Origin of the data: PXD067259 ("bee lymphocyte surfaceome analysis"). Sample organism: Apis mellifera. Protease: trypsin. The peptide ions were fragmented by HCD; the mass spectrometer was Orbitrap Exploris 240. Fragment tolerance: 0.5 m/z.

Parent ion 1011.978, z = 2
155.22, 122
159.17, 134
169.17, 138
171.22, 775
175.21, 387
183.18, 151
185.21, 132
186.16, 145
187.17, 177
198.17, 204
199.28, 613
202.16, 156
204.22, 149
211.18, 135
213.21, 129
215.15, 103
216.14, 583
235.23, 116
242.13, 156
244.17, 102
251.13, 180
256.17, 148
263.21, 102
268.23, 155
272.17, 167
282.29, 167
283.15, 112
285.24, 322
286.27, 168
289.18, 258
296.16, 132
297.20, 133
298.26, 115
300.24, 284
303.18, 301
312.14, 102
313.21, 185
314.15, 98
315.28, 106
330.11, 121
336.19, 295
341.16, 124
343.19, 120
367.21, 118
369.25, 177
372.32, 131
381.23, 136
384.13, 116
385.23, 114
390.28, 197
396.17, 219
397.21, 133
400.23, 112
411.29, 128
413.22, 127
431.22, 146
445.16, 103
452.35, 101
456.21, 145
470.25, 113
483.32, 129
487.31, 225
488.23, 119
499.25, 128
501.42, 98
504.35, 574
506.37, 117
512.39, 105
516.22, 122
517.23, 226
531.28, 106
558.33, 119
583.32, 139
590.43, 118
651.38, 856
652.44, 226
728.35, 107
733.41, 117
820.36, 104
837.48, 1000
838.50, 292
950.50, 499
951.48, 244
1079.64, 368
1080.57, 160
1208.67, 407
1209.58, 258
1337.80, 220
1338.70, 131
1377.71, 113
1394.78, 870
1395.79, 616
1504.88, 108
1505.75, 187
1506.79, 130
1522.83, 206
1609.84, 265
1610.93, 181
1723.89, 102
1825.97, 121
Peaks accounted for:
159.17	imm W
171.22	a(2)
175.21	y(1)
199.28	b(2)
272.17	y(2)-NH3 or a(3)
282.29	b(3)-H2O
289.18	y(2)
300.24	b(3)
372.32	y(3)-H2O
390.28	y(3)
483.32	b(5)-H2O
487.31	y(4)-NH3
501.42	b(5)
504.35	y(4)
651.38	y(5)
652.44	y(5) 13C
837.48	y(6)
838.50	y(6) 13C
950.50	y(7)
951.48	y(7) 13C
1079.64	y(8)
1080.57	y(8) 13C
1208.67	y(9)
1209.58	y(9) 13C
1337.80	y(10)
1338.70	y(10) 13C
1377.71	y(11)-NH3
1394.78	y(11)
1395.79	y(11) 13C
1505.75	y(12)-NH3
1506.79	y(12)-NH3 13C
1522.83	y(12)
1609.84	y(13)
1610.93	y(13) 13C
1723.89	y(14)
Leading candidate: VVTNSQGEEELWFNTNR 99%
Chemical formula: C87H131N25O31 | Calculated mass: 2021.9443 Da | Share of listed intensity explained: 55% | From protein: Major royal jelly protein 1 (727110, A0A7M7FZD8) | Location: 347-363 | Protein's organism: Apis mellifera | Precursor neutral mass: 2021.941 Da | Stretches of unproven order: none